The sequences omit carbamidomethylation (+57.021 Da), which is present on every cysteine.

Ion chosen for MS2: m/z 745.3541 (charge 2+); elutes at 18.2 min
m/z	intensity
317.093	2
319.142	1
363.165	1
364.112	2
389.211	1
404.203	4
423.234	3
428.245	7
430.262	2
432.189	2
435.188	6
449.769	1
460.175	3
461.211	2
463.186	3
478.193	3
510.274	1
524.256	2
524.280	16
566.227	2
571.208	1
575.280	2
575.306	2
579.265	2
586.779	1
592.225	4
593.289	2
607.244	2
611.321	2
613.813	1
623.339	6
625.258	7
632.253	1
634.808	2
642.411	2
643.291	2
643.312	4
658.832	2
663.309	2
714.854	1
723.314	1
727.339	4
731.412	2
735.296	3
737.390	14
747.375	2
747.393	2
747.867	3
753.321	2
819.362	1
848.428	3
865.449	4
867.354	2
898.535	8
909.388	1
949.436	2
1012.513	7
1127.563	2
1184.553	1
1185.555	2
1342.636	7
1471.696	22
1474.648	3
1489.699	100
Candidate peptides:
#1 FGTGDFQNVTFTR 99%
Modified residues: none
Formula: C67H96N18O21
Backbone bonds with an ion: 10 of 12
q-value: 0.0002
Observed mass: 1488.694 Da
Peptide ends: one end was not made by the enzyme
Stretches of unproven order: F11-R13
Ions assigned: 363.165 is b4 | 423.234 is y3 | 460.175 is b5-H2O | 478.193 is b5 | 524.280 is y4 | 607.244 is b6-H2O | 623.339 is y5 | 625.258 is b6 | 634.808 is y11-NH3^2 | 643.312 is y11^2 | 663.309 is y12-NH3^2 | 735.296 is b7-H2O | 737.390 is y6 | 753.321 is b7 | 848.428 is y7-NH3 | 865.449 is y7 | 867.354 is b8 | 1012.513 is y8 | 1127.563 is y9 | 1184.553 is y10 | 1185.555 is y10 13C | 1342.636 is y12 | 1489.699 is precursor

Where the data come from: The sample originates from Akkermansia muciniphila ATCC BAA-835. Conditions of this sample: strain: ATCC BAA-835; treatment: monoculture; medium: BHI base medium; material: cell pellet; time: 24 h. Proteolytic enzyme: trypsin. Mass spectrometer: timsTOF Pro.